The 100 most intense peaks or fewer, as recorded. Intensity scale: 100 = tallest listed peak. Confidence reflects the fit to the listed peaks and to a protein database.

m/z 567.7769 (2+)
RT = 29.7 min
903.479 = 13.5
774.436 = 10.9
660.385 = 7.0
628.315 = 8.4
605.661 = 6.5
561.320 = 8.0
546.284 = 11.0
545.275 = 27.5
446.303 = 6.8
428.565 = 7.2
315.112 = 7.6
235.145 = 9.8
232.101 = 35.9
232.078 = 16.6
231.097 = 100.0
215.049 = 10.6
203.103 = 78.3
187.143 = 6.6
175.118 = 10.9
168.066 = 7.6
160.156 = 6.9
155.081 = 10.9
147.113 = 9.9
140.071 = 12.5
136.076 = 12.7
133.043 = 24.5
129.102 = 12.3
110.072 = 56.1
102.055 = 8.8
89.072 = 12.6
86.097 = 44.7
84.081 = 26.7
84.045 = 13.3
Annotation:
m/z 147.113: y1
m/z 446.303: y4
m/z 561.320: y5
m/z 660.385: y6
m/z 774.436: y7
m/z 903.479: y8
m/z 232.078: b2
m/z 129.102: y1-H2O
m/z 84.045: immonium E-H2O
m/z 84.081: immonium K-NH3
m/z 86.097: immonium L/I
m/z 102.055: immonium E
m/z 133.043: immonium C(cam)
Sequences that fit:
#1 AC(cam)ENVN(deam)SVIK 95%
PTMs: carbamidomethylation on C2 and deamidation on N6; Elemental formula: C46H79N13O18S; Calculated monoisotopic mass: 1133.5387 Da; Mass error: +0.5 ppm; Bond coverage: 6 of 9; Protein: Enolase (eno, P48285); Species: Helicobacter pylori

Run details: Bacterial cell lysates digested with trypsin, with phosphopeptide analysis; LC-MS/MS on Q Exactive and TripleTOF 5600 instruments. Conditions of this sample: organism: Helicobacter pylori. The proteins were cleaved with trypsin.